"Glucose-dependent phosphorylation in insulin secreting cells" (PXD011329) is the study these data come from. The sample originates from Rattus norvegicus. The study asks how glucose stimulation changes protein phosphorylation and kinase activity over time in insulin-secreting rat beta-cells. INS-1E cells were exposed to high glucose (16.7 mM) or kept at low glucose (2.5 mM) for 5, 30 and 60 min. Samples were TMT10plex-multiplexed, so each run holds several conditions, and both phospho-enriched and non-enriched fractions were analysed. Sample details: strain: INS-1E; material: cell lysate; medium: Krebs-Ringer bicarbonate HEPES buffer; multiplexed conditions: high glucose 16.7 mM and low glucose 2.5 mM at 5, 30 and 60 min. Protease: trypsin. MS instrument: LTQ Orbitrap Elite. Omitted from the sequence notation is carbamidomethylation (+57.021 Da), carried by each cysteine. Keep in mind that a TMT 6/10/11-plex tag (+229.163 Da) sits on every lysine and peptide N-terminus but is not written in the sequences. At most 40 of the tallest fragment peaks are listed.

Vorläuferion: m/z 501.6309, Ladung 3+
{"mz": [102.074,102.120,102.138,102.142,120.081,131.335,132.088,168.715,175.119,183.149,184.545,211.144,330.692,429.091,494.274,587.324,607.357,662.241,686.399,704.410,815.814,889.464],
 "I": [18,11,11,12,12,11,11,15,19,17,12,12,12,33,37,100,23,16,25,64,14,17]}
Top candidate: LEDVLPLAFTR - 0.99
Modifications: only the fixed ones | Theoretical neutral mass: 1501.8707 Da | Bond coverage: 6 of 10 | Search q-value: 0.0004 | Observed mass: 1501.871 Da | Residues whose order the peaks leave open: L1-D3, A8-T10
Fragment ions: y1 at 175.119; y4 at 494.274; y5 at 607.357; y6 at 704.410; b3 at 587.324; b4 at 686.399; internal LP-CO at 183.149; internal LP at 211.144; imm. F at 120.081